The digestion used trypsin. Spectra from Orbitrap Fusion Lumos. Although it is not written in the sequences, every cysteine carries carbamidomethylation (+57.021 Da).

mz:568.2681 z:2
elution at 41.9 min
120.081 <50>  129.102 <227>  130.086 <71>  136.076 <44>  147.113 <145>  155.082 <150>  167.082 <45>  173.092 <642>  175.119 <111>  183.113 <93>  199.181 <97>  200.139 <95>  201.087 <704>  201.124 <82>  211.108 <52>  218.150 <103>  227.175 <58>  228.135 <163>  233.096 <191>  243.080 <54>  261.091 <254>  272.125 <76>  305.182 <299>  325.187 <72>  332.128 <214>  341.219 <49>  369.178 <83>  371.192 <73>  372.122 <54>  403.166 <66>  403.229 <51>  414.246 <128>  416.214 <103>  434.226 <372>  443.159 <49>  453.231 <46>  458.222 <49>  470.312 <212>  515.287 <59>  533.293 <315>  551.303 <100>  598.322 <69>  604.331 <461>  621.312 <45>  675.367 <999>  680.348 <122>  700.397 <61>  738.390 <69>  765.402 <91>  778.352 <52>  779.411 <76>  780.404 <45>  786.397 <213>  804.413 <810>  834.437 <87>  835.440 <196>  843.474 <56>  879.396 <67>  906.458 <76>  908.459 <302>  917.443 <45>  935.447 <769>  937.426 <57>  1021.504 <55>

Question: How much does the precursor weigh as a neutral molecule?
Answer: Subtract 1.00728 from the m/z and multiply the result by 2: 1134.522 Da.

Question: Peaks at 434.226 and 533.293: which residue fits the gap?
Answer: A gap of 99.067 fits valine (V), residue mass 99.068.

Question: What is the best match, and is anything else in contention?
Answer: AEMEAAVESAK
ID confidence: near certain

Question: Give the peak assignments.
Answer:
  129.10 y1-H2O+
  130.09 y1-NH3+
  147.11 y1+
  173.09 a2+
  200.14 y2-H2O+
  201.09 b2+
  201.12 y2-NH3+
  218.15 y2+
  233.10 internal EM-CO
  243.08 internal EM-H2O
  261.09 internal EM
  272.13 internal EAA
  305.18 y3+
  332.13 b3+
  371.19 internal EAAV
  403.17 internal MEAA
  416.21 y4-H2O+
  434.23 y4+
  443.16 b4-H2O+
  515.29 y5-H2O+
  533.29 y5+
  604.33 y6+
  675.37 y7+
  786.40 y8-H2O+
  804.41 y8+
  917.44 y9-H2O+
  935.45 y9+
Probable co-eluting peptide: LLEVEHPAAR, charge 2, m/z 567.82; its peaks: y1+ 175.12, b2+ 227.18, y4+ 414.25, y5+ 551.30, y6+ 680.35, y7+ 779.41, y8+ 908.46